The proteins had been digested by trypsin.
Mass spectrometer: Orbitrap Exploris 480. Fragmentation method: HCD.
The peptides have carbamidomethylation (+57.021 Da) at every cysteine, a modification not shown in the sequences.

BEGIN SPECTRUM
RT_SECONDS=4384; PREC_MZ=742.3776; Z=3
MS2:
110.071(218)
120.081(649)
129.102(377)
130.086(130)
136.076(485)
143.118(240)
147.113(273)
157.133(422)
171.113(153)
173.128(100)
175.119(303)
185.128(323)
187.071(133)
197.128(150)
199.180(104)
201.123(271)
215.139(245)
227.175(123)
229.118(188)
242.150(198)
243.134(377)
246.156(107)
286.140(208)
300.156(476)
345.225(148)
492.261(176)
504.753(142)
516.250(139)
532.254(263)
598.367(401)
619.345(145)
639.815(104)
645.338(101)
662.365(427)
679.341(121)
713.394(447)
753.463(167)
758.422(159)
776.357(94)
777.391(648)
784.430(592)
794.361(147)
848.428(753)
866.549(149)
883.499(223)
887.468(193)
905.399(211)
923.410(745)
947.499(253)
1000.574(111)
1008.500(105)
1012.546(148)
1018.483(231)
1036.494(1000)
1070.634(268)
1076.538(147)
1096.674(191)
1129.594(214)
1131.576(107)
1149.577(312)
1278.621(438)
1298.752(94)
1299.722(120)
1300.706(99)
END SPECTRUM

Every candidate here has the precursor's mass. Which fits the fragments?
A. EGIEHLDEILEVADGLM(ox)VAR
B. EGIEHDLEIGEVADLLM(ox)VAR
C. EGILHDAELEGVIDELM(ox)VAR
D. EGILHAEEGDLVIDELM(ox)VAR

A, peptide EGIEHLDEILEVADGLM(ox)VAR. b and y ions with a match: 18 for A, 9 for B, 6 for C and 7 for D.

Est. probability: 99%
Marked peaks:
1036.494 → b9
848.428 → y8
923.410 → b8
777.391 → y7
784.430 → y8-CH4SO
300.156 → b3
713.394 → y7-CH4SO
1278.621 → b11
662.365 → y6
598.367 → y6-CH4SO
243.134 → internal-IE
1149.577 → b10
175.119 → y1
201.123 → internal-LD-CO
947.499 → y9
215.139 → internal-IE-CO
143.118 → internal-GI-CO
1018.483 → b9-H2O
883.499 → y9-CH4SO
110.071 → imm H
905.399 → b8-H2O
286.140 → internal-VAD
229.118 → internal-LD
492.261 → y4
171.113 → internal-GI
1012.546 → y10-CH4SO
345.225 → y3
1076.538 → y10
794.361 → b7
187.071 → b2
227.175 → internal-IL
679.341 → b6
246.156 → y2
1131.576 → b10-H2O
1008.500 → a9
639.815 → b11++
199.180 → internal-IL-CO
645.338 → y6-NH3
776.357 → b7-H2O